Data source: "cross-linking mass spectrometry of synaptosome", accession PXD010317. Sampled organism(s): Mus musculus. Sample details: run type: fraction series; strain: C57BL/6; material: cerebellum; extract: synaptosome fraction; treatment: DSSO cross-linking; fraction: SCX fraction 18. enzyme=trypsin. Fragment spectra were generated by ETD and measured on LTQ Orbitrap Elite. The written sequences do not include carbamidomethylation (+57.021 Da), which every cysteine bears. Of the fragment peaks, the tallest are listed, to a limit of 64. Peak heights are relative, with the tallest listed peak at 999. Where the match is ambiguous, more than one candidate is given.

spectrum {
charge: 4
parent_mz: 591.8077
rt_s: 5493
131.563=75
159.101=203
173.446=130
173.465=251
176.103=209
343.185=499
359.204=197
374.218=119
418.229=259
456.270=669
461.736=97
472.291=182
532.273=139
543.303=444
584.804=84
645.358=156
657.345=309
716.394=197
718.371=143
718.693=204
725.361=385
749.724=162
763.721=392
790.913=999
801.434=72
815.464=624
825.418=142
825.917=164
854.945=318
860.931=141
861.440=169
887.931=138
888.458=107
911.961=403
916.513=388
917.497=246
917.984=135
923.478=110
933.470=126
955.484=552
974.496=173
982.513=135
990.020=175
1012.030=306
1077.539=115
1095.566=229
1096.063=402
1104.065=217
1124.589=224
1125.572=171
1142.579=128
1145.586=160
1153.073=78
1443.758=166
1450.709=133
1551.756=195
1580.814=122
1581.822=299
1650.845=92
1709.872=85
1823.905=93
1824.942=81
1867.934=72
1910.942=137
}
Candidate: TGEINIAVTSGHVFHQNSLSPR 99%
PTMs: none
Formula: C102H162N32O33
Calculated mass: 2363.1982 Da
Mass error: +1.5 ppm
Share of listed intensity explained: 68%
Cleavages seen: 16 of 21
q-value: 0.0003
Protein: E3 ubiquitin-protein ligase RNF130 (Rnf130, A0A571BES6)
Organism: Mus musculus
Matched peaks:
159.101,z1
176.103,c2
343.185,z3
359.204,y3
418.229,c4
456.270,z4
461.736,z8++
472.291,y4
532.273,c5
543.303,z5
584.804,z10++
645.358,c6
657.345,z6
716.394,c7
725.361,z13++
749.724,z21+++
790.913,c15++
815.464,c8
825.418,z15++
825.917,z15++ iso1
854.945,c16++
860.931,z16++
861.440,z16++ iso1
911.961,c17++
916.513,c9
955.484,c18++
974.496,z18++
1012.030,c19++
1095.566,z20++
1096.063,z20++ iso1
1104.065,c21++
1443.758,c14
1580.814,c15
1650.845,z15+H